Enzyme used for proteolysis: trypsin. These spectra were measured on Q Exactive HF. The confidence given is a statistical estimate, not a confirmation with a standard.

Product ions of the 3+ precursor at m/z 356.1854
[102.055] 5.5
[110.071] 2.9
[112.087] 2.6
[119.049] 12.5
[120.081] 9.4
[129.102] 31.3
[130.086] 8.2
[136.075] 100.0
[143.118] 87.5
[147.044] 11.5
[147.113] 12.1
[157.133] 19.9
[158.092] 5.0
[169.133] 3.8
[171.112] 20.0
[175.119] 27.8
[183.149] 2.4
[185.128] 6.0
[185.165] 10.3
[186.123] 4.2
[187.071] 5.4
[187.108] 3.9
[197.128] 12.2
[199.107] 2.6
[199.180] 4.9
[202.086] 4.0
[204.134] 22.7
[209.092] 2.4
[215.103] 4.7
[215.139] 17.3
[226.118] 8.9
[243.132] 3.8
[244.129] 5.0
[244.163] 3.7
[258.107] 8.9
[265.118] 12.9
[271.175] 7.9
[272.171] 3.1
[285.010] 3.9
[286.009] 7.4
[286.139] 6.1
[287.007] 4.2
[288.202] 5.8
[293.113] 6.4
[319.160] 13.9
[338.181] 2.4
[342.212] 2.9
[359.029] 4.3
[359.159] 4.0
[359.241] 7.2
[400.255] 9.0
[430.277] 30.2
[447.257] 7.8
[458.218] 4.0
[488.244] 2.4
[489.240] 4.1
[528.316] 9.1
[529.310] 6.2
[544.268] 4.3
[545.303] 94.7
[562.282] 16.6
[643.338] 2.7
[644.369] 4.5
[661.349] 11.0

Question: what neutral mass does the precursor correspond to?
1065.534 Da, found by subtracting 1.00728 from the m/z and multiplying the difference by 3.

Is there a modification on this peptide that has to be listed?
No reportable modification.

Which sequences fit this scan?
YELVDKDGK, very high, 99%

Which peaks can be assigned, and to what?
136.075 [imm(Y)] | 129.102 [y1-H2O] | 204.134 [y2] | 562.282 [y5] | 319.160 [y3] | 265.118 [a2] | 147.113 [y1] | 661.349 [y6] | 130.086 [y1-NH3] | 447.257 [y4] | 293.113 [b2] | 102.055 [imm(E)] | 544.268 [y5-H2O] | 186.123 [y2-H2O] | 359.159 [int DKD] | 187.108 [y2-NH3] | 643.338 [y6-H2O]